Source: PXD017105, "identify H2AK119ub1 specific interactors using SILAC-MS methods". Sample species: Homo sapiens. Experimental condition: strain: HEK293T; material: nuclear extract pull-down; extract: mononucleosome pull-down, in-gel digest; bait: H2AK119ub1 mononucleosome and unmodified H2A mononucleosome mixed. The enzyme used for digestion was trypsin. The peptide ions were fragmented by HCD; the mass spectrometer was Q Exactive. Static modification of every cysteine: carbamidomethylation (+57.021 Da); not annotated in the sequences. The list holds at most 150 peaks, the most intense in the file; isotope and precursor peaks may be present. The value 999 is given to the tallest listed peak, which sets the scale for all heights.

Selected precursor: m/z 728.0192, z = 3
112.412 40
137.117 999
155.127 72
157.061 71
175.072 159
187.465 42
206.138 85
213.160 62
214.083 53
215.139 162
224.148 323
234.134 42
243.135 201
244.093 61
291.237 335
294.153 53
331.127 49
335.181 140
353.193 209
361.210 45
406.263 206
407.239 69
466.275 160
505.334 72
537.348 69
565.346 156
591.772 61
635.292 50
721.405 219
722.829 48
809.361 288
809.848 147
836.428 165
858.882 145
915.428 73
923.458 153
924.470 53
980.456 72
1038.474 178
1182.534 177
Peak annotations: y1-H2O at 137.117, y1 at 155.127, SS-H2O internal at 157.061, SS internal at 175.072, b2-H2O at 206.138, LV internal at 213.160, EL-CO internal at 215.139, b2 at 224.148, EL internal at 243.135, y2 at 291.237, b3-H2O at 335.181, b3 at 353.193, y6(2+) at 361.210, y3 at 406.263, b4 at 466.275, y4 at 505.334, a5 at 537.348, b5 at 565.346, y11(2+) at 591.772, y12(2+) at 635.292, y6 at 721.405, y16(2+) at 809.361, y7 at 836.428, y17(2+) at 858.882, y18(2+) at 915.428, y8 at 923.458, y8 M+1 at 924.470, y9 at 1038.474, y11 at 1182.534
Interpretation: SK[Label:13C(6)15N(2)]ELVSSSSSGSDSDSEVDK[Label:13C(6)15N(2)]K[Label:13C(6)15N(2)] (confident)
Modified residues: a heavy SILAC label on K2, a heavy SILAC label on K20 and a heavy SILAC label on K21 | Molecular formula: C67[13C]18H144N18[15N]6O41 | Error: +0.5 ppm | Matched intensity: 88% | Cleavages seen: 14 of 20 | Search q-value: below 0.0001 | Order not fixed by the main ion series: S1-K2, G11-S12, S16-E17